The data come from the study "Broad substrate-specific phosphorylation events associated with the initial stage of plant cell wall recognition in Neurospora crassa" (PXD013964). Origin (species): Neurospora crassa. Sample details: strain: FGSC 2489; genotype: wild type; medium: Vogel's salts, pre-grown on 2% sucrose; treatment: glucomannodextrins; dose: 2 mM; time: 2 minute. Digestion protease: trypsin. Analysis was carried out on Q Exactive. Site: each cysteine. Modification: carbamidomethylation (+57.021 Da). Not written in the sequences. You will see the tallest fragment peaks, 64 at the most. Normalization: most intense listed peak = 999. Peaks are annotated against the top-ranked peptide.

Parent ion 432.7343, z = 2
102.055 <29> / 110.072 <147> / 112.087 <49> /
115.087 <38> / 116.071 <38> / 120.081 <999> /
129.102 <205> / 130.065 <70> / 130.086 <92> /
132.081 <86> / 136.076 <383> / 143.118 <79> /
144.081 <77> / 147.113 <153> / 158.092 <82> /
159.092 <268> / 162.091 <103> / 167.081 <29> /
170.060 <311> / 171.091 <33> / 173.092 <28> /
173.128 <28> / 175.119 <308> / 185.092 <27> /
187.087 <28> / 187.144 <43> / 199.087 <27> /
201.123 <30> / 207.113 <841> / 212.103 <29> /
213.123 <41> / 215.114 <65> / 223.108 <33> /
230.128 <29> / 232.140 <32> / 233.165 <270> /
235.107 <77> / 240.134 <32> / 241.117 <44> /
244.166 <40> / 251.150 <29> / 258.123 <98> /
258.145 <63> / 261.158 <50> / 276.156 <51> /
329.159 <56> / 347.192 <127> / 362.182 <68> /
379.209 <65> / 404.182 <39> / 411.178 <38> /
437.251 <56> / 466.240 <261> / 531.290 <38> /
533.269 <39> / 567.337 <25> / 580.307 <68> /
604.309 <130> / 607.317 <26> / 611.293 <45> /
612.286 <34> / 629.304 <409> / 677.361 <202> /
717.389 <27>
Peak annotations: immonium E at 102.055, immonium F at 120.081, y1-H2O at 129.102, y1-NH3 at 130.086, y1 at 147.113, immonium W at 159.092, a2 at 233.165, y2-H2O at 258.145, b2 at 261.158, y2 at 276.156, int(AWA) at 329.159, y3 at 347.192, y4 at 533.269, y5 at 604.309, y6 at 717.389
Peptide call: FIAWAEK
Estimated confidence: near certain, 99%
Modified residues: none; Calculated monoisotopic mass: 863.4541 Da; Precursor error: -0.1 ppm; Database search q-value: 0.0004; Protein match: Glutamine-dependent NAD(+) synthetase (NCU04648, V5INQ7); Position in protein: 559-565; Taxon: Neurospora crassa